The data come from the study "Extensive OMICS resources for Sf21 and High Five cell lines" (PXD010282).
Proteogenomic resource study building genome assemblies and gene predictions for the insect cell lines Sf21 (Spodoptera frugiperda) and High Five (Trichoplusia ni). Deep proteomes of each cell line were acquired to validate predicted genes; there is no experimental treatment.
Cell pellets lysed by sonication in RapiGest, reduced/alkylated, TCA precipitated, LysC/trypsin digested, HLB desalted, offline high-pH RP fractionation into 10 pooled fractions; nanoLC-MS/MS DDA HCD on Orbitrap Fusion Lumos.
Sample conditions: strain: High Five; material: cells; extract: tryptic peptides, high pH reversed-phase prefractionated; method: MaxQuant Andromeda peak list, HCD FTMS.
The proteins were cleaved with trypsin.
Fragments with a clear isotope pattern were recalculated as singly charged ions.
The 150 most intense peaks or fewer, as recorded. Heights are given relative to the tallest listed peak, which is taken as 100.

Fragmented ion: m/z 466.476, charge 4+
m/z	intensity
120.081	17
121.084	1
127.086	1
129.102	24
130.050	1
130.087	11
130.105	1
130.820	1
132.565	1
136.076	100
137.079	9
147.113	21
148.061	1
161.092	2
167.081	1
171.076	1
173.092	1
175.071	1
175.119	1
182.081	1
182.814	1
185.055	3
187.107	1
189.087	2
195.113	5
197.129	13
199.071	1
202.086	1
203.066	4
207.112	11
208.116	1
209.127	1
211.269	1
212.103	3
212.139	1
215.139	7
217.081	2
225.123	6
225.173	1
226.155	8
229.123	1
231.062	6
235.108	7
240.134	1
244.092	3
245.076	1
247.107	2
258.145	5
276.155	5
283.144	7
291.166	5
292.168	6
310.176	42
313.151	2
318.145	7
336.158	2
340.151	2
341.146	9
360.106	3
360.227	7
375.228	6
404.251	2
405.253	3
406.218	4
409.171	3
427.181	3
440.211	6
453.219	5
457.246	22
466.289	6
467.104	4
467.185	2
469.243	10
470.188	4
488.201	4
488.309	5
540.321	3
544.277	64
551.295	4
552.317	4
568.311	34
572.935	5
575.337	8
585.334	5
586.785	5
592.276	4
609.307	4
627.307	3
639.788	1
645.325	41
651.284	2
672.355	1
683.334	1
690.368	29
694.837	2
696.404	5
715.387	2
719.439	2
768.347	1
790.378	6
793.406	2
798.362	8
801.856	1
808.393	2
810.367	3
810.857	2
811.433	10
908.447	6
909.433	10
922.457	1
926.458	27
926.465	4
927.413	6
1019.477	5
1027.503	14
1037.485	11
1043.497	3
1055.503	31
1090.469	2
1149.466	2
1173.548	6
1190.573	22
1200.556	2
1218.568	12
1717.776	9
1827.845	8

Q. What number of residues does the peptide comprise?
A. Number of residues: 15.

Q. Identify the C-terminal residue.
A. Lysine, i.e. K.

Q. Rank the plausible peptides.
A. KPNEVKDDEYTSFYK
Assignment confidence: 99%

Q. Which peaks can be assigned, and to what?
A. 120.081 -> imm. F, 121.084 -> imm. F isotope, 129.102 -> y1-H2O, 130.087 -> y1-NH3, 130.105 -> y1-H2O isotope, 136.076 -> imm. Y, 137.079 -> imm. Y isotope, 147.113 -> y1, 161.092 -> int(TS-CO), 171.076 -> int(TS-H2O), 189.087 -> int(TS), 203.066 -> int(DD-CO), 207.112 -> int(SF-CO), 208.116 -> int(SF-CO) isotope, 209.127 -> b2-NH3, 212.103 -> int(PN), 217.081 -> int(DE-CO), 226.155 -> b2, 229.123 -> y3++, 231.062 -> int(DD), 235.108 -> int(SF), 244.092 -> int(NE), 245.076 -> int(DE), 292.168 -> y2-H2O, 310.176 -> y2, 318.145 -> int(TSF-H2O), 336.158 -> int(TSF), 341.146 -> int(PNE), 360.106 -> int(DDE), 406.218 -> b7++, 457.246 -> y3, 469.243 -> b4, 488.201 -> int(KDDE), 544.277 -> y4, 568.311 -> b5, 572.935 -> b14+++, 627.307 -> y5-H2O, 639.788 -> y10-NH3++, 645.325 -> y5, 683.334 -> int(PNEVKD), 696.404 -> b6, 768.347 -> b13-H2O++, 790.378 -> y6-H2O, 808.393 -> y6, 810.367 -> y13-H2O++, 810.857 -> y13-NH3++, 811.433 -> b7, 908.447 -> b8-H2O, 909.433 -> b8-NH3, 926.458 -> b8, 1027.503 -> a9, 1037.485 -> b9-H2O, 1055.503 -> b9, 1149.466 -> y9-H2O, 1190.573 -> a10, 1200.556 -> b10-H2O, 1218.568 -> b10, 1717.776 -> y14-NH3

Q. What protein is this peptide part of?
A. Endoplasmin (LOC113506484, A0A7E5WWA9, Trichoplusia ni), residues 344 to 358.